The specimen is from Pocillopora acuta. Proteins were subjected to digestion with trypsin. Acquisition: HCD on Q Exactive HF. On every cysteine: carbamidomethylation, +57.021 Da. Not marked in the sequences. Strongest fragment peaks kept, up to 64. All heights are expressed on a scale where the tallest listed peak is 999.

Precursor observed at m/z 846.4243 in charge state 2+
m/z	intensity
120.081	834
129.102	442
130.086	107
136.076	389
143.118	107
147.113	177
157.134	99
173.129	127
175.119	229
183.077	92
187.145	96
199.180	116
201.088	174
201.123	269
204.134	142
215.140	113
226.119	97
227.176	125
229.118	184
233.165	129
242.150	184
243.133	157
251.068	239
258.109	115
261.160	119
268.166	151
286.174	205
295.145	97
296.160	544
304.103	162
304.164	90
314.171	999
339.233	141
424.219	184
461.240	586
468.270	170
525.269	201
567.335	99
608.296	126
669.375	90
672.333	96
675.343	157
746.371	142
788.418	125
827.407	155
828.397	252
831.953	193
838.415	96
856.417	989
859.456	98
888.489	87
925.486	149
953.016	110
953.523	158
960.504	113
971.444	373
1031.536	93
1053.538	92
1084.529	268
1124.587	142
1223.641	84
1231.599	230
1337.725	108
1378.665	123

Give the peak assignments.
147.113 = y1 +K; 204.134 = y2 +G; 424.219 = y4 +GY; 525.269 = y5 +T; 672.333 = y6 +F; 856.417 = y8 +PS; 971.444 = y9 +D; 1084.529 = y10 +I; 1231.599 = y11 +F; 1378.665 = y12 +F; 201.088 = b2 +(ac)-AS; 314.171 = b3 +L; 461.240 = b4 +F; 129.102 = y1-H2O; 130.086 = y1-NH3; 838.415 = y8-H2O; 183.077 = b2-H2O; 296.160 = b3-H2O; 286.174 = a3; 173.129 = internal SL-CO; 201.123 = internal SL; 229.118 = internal ID; 233.165 = internal LF-CO; 261.160 = internal LF; 295.145 = internal FF; 120.081 = imm(F); 136.076 = imm(Y)

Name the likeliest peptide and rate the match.
(ac)-ASLFFIDPSFTGYGK, probability 90%